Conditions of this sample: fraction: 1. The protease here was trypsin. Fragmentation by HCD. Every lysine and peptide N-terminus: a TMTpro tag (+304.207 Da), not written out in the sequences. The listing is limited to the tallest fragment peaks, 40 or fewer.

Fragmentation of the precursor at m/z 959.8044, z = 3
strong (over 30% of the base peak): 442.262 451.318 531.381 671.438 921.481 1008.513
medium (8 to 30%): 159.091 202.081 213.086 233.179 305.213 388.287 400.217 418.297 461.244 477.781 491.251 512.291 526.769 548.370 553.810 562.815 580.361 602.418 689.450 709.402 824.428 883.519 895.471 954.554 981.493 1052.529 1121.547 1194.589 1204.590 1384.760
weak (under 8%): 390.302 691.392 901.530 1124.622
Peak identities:
* 159.09 = imm(W)
* 202.08 = internal-NS
* 213.09 = internal-PD
* 305.21 = intact tag
* 390.30 = a1
* 418.30 = b1
* 451.32 = y1
* 461.24 = y5²⁺
* 531.38 = b2
* 580.36 = y2
* 602.42 = b3
* 671.44 = b4-H3PO4
* 691.39 = y3-H2O
* 709.40 = y3
* 824.43 = y4
* 883.52 = b6-H3PO4
* 921.48 = y5
* 954.55 = b7-H3PO4
* 981.49 = b6
* 1008.51 = y6
* 1052.53 = b7
* 1121.55 = b8-H2O
* 1194.59 = y7
* 1384.76 = b11-H3PO4
Candidate: LLAS(+79.97)PDASTLENSWSPDEEK
Est. probability: 95%
PTMs: phosphorylation on S4 | Molecular formula: C110[13C]14H196N25[15N]4O46P | Calculated mass: 2876.3978 Da | Explained intensity: 73% | Backbone bonds with an ion: 12 of 19 | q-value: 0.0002 | Observed mass: 2876.391 Da | Order taken from the database: S4-D6, S8-S13